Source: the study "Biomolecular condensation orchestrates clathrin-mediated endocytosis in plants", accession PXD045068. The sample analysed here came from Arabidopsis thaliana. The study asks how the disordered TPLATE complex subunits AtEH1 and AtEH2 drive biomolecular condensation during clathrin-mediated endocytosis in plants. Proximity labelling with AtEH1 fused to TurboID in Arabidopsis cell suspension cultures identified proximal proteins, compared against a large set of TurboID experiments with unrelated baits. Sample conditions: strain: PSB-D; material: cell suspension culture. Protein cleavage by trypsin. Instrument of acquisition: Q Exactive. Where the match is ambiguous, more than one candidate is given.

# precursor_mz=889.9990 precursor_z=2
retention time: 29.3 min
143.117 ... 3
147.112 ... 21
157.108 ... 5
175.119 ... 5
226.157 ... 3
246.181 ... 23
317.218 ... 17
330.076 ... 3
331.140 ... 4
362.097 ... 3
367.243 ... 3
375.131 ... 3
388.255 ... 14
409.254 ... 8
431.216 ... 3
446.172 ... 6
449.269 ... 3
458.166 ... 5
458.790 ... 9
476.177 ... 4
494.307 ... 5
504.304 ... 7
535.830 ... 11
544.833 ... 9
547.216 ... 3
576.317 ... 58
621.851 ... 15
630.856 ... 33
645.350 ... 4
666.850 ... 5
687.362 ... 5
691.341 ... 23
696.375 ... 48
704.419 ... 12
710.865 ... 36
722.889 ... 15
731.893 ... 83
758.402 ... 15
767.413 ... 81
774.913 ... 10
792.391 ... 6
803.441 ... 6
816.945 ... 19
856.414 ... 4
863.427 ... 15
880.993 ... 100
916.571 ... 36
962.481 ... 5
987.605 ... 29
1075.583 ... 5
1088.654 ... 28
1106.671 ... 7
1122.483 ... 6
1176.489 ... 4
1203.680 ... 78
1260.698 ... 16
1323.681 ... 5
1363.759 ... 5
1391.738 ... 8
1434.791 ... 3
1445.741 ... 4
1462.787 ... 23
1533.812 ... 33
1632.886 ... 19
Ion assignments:
147.112 → y1 +K
246.181 → y2 +V
317.218 → y3 +A
388.255 → y4 +A
576.317 → y6 +GM
691.341 → y7 +N[+0.9840]
792.391 → y8 +T
863.427 → y9 +A
1075.583 → y11 +LV
367.243 → b3 +RPI
504.304 → b4 +H
704.419 → b6 +SI
916.571 → b8 +LV
458.790 → b8^2+
987.605 → b9 +A
494.307 → b9^2+
1088.654 → b10 +T
544.833 → b10^2+
1203.680 → b11 +N[+0.9840]
1260.698 → b12 +G
630.856 → b12^2+
1391.738 → b13 +M
696.375 → b13^2+
1462.787 → b14 +A
731.893 → b14^2+
1533.812 → b15 +A
767.413 → b15^2+
1632.886 → b16 +V
816.945 → b16^2+
803.441 → y16-NH3^2+
535.830 → b10-H2O^2+
621.851 → b12-H2O^2+
687.362 → b13-H2O^2+
1445.741 → b14-NH3
722.889 → b14-H2O^2+
758.402 → b15-H2O^2+
1434.791 → a14
880.993 → precursor-H2O^2+
331.140 → internal-GMAA
375.131 → internal-N[+0.9840]GMA
Peptide: RPIHSILVATN[+0.9840]GMAAVK - firm, 99%
Formula: C78H135N23O22S
Theoretical neutral mass: 1777.9873 Da
Intensity explained: 87%
Cleavages seen: 12 of 16
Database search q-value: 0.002
Measured neutral mass: 1777.983 Da